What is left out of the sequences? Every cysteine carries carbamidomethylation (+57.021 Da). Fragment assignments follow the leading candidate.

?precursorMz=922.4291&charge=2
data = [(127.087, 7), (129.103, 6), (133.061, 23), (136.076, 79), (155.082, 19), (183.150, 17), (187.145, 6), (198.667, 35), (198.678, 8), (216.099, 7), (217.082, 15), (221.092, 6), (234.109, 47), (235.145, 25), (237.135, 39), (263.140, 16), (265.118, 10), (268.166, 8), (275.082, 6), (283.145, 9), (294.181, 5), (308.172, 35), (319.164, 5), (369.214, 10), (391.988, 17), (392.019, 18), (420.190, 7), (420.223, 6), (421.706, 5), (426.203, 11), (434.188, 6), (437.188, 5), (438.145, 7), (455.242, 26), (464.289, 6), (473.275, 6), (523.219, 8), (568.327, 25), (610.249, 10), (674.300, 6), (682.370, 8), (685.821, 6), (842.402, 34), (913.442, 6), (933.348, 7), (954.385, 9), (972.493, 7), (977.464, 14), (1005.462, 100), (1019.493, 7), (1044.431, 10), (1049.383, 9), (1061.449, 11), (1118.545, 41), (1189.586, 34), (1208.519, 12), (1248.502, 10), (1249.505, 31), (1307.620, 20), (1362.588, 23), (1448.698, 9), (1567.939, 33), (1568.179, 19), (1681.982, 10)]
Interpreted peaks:
  133.061 y(1)
  136.076 immonium Y
  216.099 y(2)-H2O
  217.082 y(2)-NH3
  221.092 int GY
  234.109 y(2)
  237.135 b(2)
  265.118 int YT
  275.082 int NC
  308.172 b(3)
  437.188 int CYI
  438.145 int NCY
  455.242 b(4)
  523.219 y(5)-H2O
  568.327 b(5)
  682.370 b(6)
  842.402 b(7)
  977.464 a(8)
  1005.462 b(8)
  1118.545 b(9)
  1189.586 b(10)
Peptide matches:
* VHAFINCYIANSGYTN, 0.99
Theoretical neutral mass: 1842.8359 Da; Error: +4.2 ppm; Share of listed intensity explained: 53%; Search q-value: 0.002; Residues whose order the peaks leave open: V1-H2, N11-Y14

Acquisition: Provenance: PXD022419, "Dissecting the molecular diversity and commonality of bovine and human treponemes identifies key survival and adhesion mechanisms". The sample: organism: Treponema phagedenis; material: cell pellet. Proteins were digested with trypsin. The data come from Q Exactive.